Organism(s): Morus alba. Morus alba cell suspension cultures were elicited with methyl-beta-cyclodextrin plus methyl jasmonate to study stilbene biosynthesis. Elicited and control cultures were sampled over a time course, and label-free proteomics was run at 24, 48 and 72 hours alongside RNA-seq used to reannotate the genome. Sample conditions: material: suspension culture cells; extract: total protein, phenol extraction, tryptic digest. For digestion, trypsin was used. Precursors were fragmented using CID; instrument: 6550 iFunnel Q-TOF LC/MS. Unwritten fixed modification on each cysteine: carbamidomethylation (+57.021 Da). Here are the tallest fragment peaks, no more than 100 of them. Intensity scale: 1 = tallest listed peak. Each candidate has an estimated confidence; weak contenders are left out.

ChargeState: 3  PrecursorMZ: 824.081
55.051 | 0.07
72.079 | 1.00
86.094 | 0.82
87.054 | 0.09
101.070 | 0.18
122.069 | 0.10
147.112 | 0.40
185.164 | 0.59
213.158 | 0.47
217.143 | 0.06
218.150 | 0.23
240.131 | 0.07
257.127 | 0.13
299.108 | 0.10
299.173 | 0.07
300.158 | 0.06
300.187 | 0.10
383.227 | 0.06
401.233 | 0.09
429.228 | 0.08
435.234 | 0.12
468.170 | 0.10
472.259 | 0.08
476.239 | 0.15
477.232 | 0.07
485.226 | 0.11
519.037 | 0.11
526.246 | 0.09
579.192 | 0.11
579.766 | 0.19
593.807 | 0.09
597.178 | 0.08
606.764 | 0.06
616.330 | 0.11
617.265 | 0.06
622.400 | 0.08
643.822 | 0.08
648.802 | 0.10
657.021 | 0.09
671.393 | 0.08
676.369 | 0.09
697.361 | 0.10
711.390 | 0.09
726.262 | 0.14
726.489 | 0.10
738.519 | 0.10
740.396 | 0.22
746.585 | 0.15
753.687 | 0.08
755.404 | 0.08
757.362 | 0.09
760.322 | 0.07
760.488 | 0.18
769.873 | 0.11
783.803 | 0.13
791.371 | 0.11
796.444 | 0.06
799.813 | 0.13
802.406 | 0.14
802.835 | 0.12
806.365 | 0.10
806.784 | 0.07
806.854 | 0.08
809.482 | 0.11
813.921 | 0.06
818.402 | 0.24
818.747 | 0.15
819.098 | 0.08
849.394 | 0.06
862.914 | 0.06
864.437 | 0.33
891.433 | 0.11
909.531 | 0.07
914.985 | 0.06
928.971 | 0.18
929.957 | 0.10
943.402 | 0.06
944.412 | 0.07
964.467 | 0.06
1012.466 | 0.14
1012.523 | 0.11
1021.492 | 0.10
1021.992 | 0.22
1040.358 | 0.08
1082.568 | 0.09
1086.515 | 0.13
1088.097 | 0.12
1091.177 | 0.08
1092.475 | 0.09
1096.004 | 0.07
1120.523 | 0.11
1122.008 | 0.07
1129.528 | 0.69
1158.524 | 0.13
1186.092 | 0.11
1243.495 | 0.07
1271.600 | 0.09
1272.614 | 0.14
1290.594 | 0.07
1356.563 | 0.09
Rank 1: VLSENAETLELISQHQAMEEAK
ID confidence: near certain
PTMs: none; Elemental formula: C104H172N28O39S; Calculated mass: 2469.2057 Da; Matched intensity: 51%; Backbone bonds with an ion: 16 of 21; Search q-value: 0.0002
Peak assignments: y1 147.112, y2 218.150, y4 476.239, y7 806.365, y10 1158.524, y10^2+ 579.766, y11 1271.600, y13^2+ 757.362, y14^2+ 813.921, y15^2+ 864.437, y16^2+ 928.971, y17^2+ 964.467, y18^2+ 1021.492, y20^2+ 1129.528, y21^2+ 1186.092, b2 213.158, b3 300.187, b4 429.228, b10 1086.515, y20-H2O^2+ 1120.523, b5-NH3 526.246, a2 185.164, p-NH3^3+ 818.402, immonium V 72.079, immonium L/I 86.094, immonium N 87.054, immonium Q 101.070, y18^2+ isotope 1021.992